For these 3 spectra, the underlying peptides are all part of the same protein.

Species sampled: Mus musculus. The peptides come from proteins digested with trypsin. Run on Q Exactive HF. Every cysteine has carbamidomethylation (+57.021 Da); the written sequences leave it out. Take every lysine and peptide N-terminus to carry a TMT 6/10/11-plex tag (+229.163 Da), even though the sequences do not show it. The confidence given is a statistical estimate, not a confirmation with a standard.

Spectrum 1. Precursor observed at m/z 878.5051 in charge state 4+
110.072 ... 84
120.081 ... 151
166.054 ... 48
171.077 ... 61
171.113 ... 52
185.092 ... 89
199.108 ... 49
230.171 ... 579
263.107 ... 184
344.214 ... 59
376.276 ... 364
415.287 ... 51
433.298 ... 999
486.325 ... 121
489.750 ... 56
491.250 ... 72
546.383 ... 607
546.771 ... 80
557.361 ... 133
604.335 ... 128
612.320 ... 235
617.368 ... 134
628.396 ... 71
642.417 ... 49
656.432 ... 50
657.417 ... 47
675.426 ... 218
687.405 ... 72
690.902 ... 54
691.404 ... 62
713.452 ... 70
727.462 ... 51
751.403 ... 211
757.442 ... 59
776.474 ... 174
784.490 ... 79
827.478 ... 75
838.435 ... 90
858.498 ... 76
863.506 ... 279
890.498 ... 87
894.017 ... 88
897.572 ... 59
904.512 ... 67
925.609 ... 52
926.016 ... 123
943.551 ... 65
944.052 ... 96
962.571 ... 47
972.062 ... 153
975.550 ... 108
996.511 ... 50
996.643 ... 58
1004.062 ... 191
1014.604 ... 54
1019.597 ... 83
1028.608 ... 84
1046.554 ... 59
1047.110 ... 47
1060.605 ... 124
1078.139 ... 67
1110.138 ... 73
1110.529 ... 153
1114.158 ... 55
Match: NM[Oxidation]LFSGTNIAAGKAVGIVATTGVSTEIGK - 99%
Fragment ions:
433.298  y2+
546.383  y3+
230.171  cleaved tag
376.276  y1+
863.506  y6+
675.426  y4+
751.403  b4+
1004.062  b16++
776.474  y5+
120.081  imm F
557.361  internal AAGK
604.335  b3+
1060.605  b17++
926.016  b14++
486.325  internal AGK
975.550  b15++
838.435  b5+
890.498  b13++
1019.597  y8+
1110.138  b18++
491.250  b2+
687.405  b4-CH4SO+
1046.554  b8-CH4SO+
344.214  b1+
171.113  internal AV
415.287  y2-H2O+
996.511  b7+
962.571  y7+
657.417  y4-H2O+

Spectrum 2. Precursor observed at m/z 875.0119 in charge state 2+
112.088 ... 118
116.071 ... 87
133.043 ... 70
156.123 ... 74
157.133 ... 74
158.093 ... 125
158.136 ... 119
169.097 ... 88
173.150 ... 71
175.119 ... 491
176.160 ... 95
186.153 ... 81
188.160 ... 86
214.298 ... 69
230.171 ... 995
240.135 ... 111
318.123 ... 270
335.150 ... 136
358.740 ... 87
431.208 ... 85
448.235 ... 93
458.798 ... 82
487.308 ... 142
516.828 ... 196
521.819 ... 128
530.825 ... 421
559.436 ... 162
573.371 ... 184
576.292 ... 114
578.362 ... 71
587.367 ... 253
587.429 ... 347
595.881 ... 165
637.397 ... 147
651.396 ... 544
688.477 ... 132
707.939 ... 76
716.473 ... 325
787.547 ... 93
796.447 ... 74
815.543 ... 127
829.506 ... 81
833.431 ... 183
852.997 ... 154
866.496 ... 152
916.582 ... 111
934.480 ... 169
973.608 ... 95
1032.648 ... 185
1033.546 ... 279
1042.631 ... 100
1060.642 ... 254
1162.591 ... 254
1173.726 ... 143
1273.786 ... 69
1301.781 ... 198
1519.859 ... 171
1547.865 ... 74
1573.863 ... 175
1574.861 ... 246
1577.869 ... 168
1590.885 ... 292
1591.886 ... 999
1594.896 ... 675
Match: KEVTGSIQLCR - 99%
Fragment ions:
230.171  cleaved tag
651.396  b8++
175.119  y1+
530.825  b6++
587.429  b1+
716.473  b2+
1033.546  y9+
318.123  y2-NH3+
1060.642  b6+
1162.591  y10+
587.367  b7++
1301.781  b8+
1032.648  a6+
833.431  y7+
934.480  y8+
559.436  a1+
866.496  p-NH3++
1173.726  b7+
487.308  b5++
335.150  y2+
688.477  a2+
521.819  b6-H2O++
815.543  b3+
158.093  y1-NH3+
112.088  imm R-NH3
576.292  y4+
916.582  b4+
1042.631  b6-H2O+
973.608  b5+
787.547  a3+
448.235  y3+
431.208  y3-NH3+
707.939  b9++
578.362  b7-H2O++
133.043  imm C(cam)
1273.786  a8+

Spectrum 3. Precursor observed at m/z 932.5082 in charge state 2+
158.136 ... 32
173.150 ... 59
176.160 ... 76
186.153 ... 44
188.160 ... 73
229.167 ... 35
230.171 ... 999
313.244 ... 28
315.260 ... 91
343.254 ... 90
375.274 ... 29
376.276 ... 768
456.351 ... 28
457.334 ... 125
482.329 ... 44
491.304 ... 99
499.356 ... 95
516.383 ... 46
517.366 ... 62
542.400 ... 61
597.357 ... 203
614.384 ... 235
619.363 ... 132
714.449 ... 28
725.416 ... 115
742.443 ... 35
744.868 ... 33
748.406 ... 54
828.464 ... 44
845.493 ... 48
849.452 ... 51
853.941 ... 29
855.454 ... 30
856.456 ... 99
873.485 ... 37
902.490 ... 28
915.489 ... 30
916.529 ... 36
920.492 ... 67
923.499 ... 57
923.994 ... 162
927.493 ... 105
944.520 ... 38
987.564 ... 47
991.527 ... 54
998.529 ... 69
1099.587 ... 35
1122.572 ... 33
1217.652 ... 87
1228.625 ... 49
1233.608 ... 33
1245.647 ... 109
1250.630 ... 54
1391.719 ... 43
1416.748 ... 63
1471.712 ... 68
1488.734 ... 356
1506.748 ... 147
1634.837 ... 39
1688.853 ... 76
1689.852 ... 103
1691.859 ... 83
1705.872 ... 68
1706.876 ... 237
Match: IRDQMAATEQDK - 99%
Fragment ions:
230.171  cleaved tag
376.276  y1+
1488.734  b11+
614.384  b3+
597.357  b3-NH3+
923.994  p-NH3++
619.363  y3+
725.416  b4-NH3+
1245.647  b9+
927.493  b6-NH3+
491.304  y2+
856.456  b5-NH3+
499.356  b2+
315.260  a1+
343.254  b1+
1217.652  a9+
998.529  b7-NH3+
1471.712  b11-NH3+
920.492  y6+
923.499  p-H2O++
1250.630  y9+
748.406  y4+
991.527  y7+
849.452  y5+
1228.625  b9-NH3+
845.493  a5+
482.329  b2-NH3+
944.520  b6+
873.485  b5+
916.529  a6+
742.443  b4+
1099.587  b8-NH3+
1122.572  y8+
744.868  b11++
1233.608  y9-NH3+
714.449  a4+

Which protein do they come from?
Sarcoplasmic/endoplasmic reticulum calcium ATPase 1 (Atp2a1, Q8R429).

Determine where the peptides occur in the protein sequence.
NMLFSGTNIAAGKAVGIVATTGVSTEIGK (206-234), IRDQMAATEQDK (235-246), KEVTGSIQLCR (605-615).

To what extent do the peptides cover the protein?
The covered part amounts to 52 of 994 residues (5%).